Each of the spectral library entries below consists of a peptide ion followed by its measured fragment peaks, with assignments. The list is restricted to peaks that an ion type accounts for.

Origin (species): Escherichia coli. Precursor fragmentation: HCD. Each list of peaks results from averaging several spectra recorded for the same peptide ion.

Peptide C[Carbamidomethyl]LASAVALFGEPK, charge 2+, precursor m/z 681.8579
120.081 294 [F immonium]
129.102 129 [y1-18]
133.043 143 [a1]
244.165 311 [y2]
246.127 999 [a2]
274.123 294 [b2]
345.160 288 [b3]
430.234 118 [y4]
577.298 159 [y5]
672.845 113 [parent-18^2+]
673.342 237 [b7]
761.414 209 [y7]
860.481 122 [y8]
1018.561 205 [y10]
1089.602 263 [y11]
Posterior probability: 0.99

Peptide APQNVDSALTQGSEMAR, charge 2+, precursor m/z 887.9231
141.102 248 [a2]
169.097 173 [b2]
175.119 211 [y1]
226.118 335 [internal PQ]
243.109 96 [internal QN]
246.156 75 [y2]
279.145 94 [b3-18]
297.155 151 [b3]
340.161 263 [internal PQN]
377.196 112 [y3]
394.172 111 [b4-17]
411.197 305 [b4]
439.230 205 [internal PQNV]
482.272 253 [a5]
493.240 137 [b5-17]
506.238 53 [y4]
510.267 275 [b5]
554.256 160 [internal PQNVD]
593.270 62 [y5]
608.267 62 [b6-17]
625.294 138 [b6]
650.292 328 [y6]
712.325 57 [b7]
778.351 250 [y7]
852.404 106 [y16^2+]
879.399 654 [y8]
992.482 434 [y9]
1063.519 274 [y10]
1150.552 513 [y11]
1247.567 53 [y12-18]
1265.579 999 [y12]
1364.648 275 [y13]
1478.689 380 [y14]
1589.725 78 [y15-17]
1606.748 129 [y15]
Posterior probability: 0.99

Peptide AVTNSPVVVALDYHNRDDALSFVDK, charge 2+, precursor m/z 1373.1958
473.237 368 [b5]
508.277 266 [y4]
595.309 469 [y5]
750.419 219 [b8-18]
751.397 329 [b8-17]
768.422 323 [b8]
779.432 494 [y7]
850.471 244 [b9-17]
894.469 193 [y8]
1019.513 217 [b19^2+]
1128.580 207 [y20-17^2+]
1137.092 534 [y20^2+]
1165.589 201 [y10]
1193.098 316 [b22^2+]
1242.619 222 [b23^2+]
1279.630 213 [y11]
1288.143 254 [y23^2+]
1300.154 603 [b24^2+]
1364.217 446 [parent-18^2+]
1364.691 999 [parent-17^2+]
1416.673 235 [y12]
1579.753 672 [y13]
1694.757 310 [y14]
1807.839 396 [y15]
1878.931 716 [y16]
1879.906 597 [y16 iso1]
1977.929 375 [y17]
2077.031 224 [y18]
2151.082 206 [b20]
2152.081 310 [b20 iso1]
2273.132 305 [y20]
Posterior probability: 0.99